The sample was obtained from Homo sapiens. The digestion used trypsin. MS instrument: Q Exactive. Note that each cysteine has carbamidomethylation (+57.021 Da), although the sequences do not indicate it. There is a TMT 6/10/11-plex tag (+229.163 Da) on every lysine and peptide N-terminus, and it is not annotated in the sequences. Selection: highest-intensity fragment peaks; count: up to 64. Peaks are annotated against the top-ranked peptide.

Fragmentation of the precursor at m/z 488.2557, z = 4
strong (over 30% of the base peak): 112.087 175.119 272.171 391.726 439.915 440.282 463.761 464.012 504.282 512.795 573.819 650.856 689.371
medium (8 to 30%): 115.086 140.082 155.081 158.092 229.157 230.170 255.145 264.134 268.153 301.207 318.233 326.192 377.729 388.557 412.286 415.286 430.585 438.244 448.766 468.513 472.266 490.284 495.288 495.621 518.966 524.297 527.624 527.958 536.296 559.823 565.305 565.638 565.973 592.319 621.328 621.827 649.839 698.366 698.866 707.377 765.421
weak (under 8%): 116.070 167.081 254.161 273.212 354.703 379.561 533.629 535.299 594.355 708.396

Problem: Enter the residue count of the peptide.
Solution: 17 residues in total.

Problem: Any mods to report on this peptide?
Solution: Yes: phosphorylation on S15.

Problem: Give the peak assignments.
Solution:
  175.119 y(1)
  272.171 y(2)
  301.207 b(1)
  229.157 b(2)(2+)
  391.726 b(7)(2+)
  504.282 b(9)(2+)
  388.557 b(10)(3+)
  439.915 b(12)(3+)
  472.266 b(13)(3+)
  158.092 y(1)-17
  254.161 y(2)-18
  255.145 y(2)-17
  438.244 y(4)-98
  535.299 y(5)-98
  268.153 y(5)-98(2+)
  592.319 y(6)-98
  689.371 y(7)-98
  621.328 y(13)-98(2+)
  649.839 y(14)-98(2+)
  698.366 y(15)-98(2+)
  440.282 b(2)-17
  594.355 b(4)-17
  326.192 b(5)-17(2+)
  708.396 b(6)-17
  354.703 b(6)-17(2+)
  765.421 b(7)-17
  573.819 b(10)-17(2+)
  650.856 b(12)-17(2+)
  273.212 a(1)
  463.761 prec-98(4+)
  155.081 int(PG)
  536.296 int(PQRPG)
  112.087 R-17 immonium
  230.170 cleaved tag
  464.012 prec-98(4+)+i
  621.827 y(13)-98(2+)+i
  698.866 y(15)-98(2+)+i

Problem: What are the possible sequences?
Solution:
#1 ARPGGGGPQRPGPPS(ph)PR - 99%

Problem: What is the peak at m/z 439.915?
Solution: At m/z 439.915 the ion is b(12)(3+), which denotes the first 12 residues (ARPGGGGPQRPG), charge 3+.